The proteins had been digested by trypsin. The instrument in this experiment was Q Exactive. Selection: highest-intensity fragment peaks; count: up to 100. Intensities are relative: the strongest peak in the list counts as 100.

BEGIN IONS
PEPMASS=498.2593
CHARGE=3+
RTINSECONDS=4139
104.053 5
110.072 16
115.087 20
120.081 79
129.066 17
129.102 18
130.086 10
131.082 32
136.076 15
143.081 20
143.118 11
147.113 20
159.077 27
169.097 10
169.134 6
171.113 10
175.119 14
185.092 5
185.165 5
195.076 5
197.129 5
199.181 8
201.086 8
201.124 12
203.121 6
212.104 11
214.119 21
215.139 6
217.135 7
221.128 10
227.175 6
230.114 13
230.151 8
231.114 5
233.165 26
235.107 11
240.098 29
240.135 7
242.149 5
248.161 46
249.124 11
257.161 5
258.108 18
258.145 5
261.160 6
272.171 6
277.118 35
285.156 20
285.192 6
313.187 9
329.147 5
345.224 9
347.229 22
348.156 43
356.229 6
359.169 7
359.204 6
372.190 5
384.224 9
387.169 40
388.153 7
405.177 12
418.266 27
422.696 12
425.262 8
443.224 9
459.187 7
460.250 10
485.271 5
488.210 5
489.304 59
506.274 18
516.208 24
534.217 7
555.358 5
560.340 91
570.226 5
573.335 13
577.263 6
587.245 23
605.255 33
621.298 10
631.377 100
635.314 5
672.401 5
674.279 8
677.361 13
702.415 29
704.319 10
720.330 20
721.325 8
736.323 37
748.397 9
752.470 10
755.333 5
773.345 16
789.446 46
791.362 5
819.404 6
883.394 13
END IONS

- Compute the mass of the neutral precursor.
  1491.756 Da. Working: subtract the proton mass 1.00728 from the m/z, then multiply by 3.

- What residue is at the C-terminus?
  K (lysine).

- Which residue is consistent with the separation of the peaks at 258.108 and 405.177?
  The peaks are 147.069 apart, matching phenylalanine (F) with residue mass 147.068.

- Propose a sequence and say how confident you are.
  EQFEAVSAAAAAVTK (99%)

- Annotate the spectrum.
  147.113 y1 | 248.161 y2 | 347.229 y3 | 418.266 y4 | 489.304 y5 | 560.340 y6 | 631.377 y7 | 702.415 y8 | 789.446 y9 | 258.108 b2 | 405.177 b3 | 534.217 b4 | 605.255 b5 | 704.319 b6 | 791.362 b7 | 129.102 y1-18 | 130.086 y1-17 | 230.151 y2-18 | 201.124 y4-17^2 | 240.098 b2-18 | 387.169 b3-18 | 388.153 b3-17 | 516.208 b4-18 | 587.245 b5-18 | 773.345 b7-18 | 230.114 a2 | 577.263 a5 | 115.087 internal AA-28 | 131.082 internal SA-28 | 143.081 internal AA | 143.118 internal AV-28 | 159.077 internal SA | 171.113 internal AV | 201.086 internal EA | 214.119 internal AAA | 240.135 internal AVS-18 | 242.149 internal AAV | 249.124 internal FE-28 | 258.145 internal AVS | 277.118 internal FE | 285.156 internal AAAA | 313.187 internal AAAV | 348.156 internal FEA | 120.081 Imm-F

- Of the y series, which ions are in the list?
  y1, y2, y3, y4, y5, y6, y7, y8 and y9.